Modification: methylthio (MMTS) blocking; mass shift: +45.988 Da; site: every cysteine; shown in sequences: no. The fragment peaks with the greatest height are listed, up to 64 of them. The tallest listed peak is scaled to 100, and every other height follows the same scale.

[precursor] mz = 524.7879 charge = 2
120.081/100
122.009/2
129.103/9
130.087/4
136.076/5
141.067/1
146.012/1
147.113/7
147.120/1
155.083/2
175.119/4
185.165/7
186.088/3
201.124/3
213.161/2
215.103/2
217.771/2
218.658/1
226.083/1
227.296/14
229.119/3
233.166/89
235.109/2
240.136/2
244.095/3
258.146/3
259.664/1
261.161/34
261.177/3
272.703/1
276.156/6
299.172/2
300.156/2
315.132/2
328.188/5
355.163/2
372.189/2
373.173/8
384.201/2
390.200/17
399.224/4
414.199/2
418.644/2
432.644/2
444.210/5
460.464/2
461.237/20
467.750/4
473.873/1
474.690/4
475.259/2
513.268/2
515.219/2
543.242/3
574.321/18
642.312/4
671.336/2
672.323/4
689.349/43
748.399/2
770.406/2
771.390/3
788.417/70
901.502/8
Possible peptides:
  FLVDIANEK (secure)
Modifications: none
Calculated monoisotopic mass: 1047.5601 Da
Precursor error: +1.1 ppm
Bond coverage: 8 of 8
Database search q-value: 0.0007
Assigned peaks: 120.08 (imm(F)), 233.17 (a2), 788.42 (y7), 689.35 (y6), 261.16 (b2), 461.24 (y4), 574.32 (y5), 390.20 (y3), 129.10 (y1-H2O), 901.50 (y8), 373.17 (y3-NH3), 147.11 (y1), 185.17 (LV-CO internal), 276.16 (y2), 328.19 (LVD internal), 444.21 (y4-NH3), 130.09 (y1-NH3), 399.22 (VDIA internal), 672.32 (y6-NH3), 229.12 (DI internal), 201.12 (DI-CO internal), 771.39 (y7-NH3), 258.15 (y2-H2O), 244.10 (NE internal), 186.09 (AN internal), 215.10 (VD internal), 213.16 (LV internal), 300.16 (DIA internal), 414.20 (DIAN internal), 315.13 (ANE internal), 299.17 (IAN internal), 475.26 (b4), 372.19 (y3-H2O), 770.41 (y7-H2O), 671.34 (y6-H2O), 226.08 (NE-H2O internal)

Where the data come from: The sample was taken from Arabidopsis thaliana. The sample: strain: Col-0; material: seedlings, 7-day-old; extract: streptavidin pull-down of biotinylated proteins, on-bead trypsin digest. Protease used: trypsin. Fragmentation was carried out by HCD, with Orbitrap Exploris 480 as the instrument.